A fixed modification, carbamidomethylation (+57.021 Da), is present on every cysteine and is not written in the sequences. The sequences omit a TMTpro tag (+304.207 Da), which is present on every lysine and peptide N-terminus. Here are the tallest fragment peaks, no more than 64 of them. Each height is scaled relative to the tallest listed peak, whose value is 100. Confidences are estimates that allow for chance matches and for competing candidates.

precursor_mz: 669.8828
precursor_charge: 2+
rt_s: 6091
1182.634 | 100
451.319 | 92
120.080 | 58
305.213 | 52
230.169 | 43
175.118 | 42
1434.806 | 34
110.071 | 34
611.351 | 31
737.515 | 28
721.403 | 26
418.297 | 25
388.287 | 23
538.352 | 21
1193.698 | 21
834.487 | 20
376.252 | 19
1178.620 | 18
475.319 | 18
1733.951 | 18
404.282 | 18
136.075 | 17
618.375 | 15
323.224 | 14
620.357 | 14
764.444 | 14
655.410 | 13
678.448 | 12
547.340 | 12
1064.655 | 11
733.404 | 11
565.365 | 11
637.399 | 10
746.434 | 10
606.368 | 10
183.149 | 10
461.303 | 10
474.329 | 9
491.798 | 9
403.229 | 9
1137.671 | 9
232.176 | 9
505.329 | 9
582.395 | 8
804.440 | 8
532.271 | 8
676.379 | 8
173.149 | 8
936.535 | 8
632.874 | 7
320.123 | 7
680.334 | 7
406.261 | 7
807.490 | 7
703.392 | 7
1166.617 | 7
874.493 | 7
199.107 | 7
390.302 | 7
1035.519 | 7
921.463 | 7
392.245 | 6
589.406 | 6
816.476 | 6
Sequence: LFIEELDR
Match probability: 98%
PTMs: only the fixed ones; Elemental formula: C55[13C]7H100N12[15N]2O18; Calculated mass: 1337.7516 Da; Share of listed intensity explained: 22%; From protein: Protein-lysine N-methyltransferase EEF2KMT (Eef2kmt, Q3UZW7); Taxon: Mus musculus; Measured neutral mass: 1337.751 Da; Order not fixed by the main ion series: L6-D7
Interpreted peaks: immonium F at 120.080; y1 at 175.118; tag ion at 305.213; a1 at 390.302; y3 at 403.229; b1 at 418.297; y4 at 532.271; b2 at 565.365; b3 at 678.448; b4 at 807.490; y7 at 921.463; b5 at 936.535

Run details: Organism: Mus musculus. Experimental condition: material: chondrocytes; extract: total protein (unenriched); fraction: 03. Cleavage enzyme: trypsin. Which instrument? Orbitrap Fusion Lumos.